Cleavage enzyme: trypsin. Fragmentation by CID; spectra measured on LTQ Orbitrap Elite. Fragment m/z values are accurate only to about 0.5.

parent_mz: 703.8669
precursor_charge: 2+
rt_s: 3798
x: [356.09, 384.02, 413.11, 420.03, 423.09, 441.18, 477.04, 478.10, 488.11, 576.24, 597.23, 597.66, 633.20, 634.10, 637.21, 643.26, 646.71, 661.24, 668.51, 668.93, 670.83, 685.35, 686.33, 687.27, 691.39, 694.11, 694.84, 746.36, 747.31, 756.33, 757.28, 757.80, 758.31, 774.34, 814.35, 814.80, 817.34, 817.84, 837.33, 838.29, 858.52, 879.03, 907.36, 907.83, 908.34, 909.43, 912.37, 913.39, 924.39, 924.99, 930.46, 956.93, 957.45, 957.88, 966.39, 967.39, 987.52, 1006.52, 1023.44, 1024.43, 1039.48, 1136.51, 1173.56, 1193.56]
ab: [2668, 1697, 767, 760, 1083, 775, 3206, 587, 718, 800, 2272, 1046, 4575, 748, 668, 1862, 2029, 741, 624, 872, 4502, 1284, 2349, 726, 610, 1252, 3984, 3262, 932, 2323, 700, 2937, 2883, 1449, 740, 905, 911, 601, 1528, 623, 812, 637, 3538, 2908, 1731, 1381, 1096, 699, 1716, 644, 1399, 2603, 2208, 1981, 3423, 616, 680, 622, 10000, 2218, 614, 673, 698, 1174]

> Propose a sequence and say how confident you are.
GGVGLGGYLGVGGESK
Estimated confidence: 99%
Alternatives: -

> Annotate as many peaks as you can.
[(356.09, "a5"), (384.02, "b5"), (413.11, "a6"), (420.03, "y4"), (423.09, "b6-H2O"), (441.18, "b6"), (477.04, "y5"), (478.10, "y5 isotope"), (576.24, "y6"), (597.23, "y13 2+"), (633.20, "y7"), (634.10, "y7 isotope"), (643.26, "b8-H2O"), (646.71, "y14 2+"), (661.24, "b8"), (694.84, "prec-H2O 2+"), (746.36, "y8"), (747.31, "y8 isotope"), (756.33, "b9-H2O"), (757.28, "b9-H2O isotope"), (774.34, "b9"), (814.35, "b10-NH3"), (912.37, "b11-H2O"), (930.46, "b11"), (966.39, "y10"), (967.39, "y10 isotope"), (987.52, "b12"), (1023.44, "y11"), (1024.43, "y11 isotope"), (1136.51, "y12"), (1173.56, "b14"), (1193.56, "y13")]

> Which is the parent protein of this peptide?
Uncharacterized protein (ELI03_33360, A0A4V2II52, Rhizobium leguminosarum), residues 19 to 34 (other genes whose proteins hold it: 1).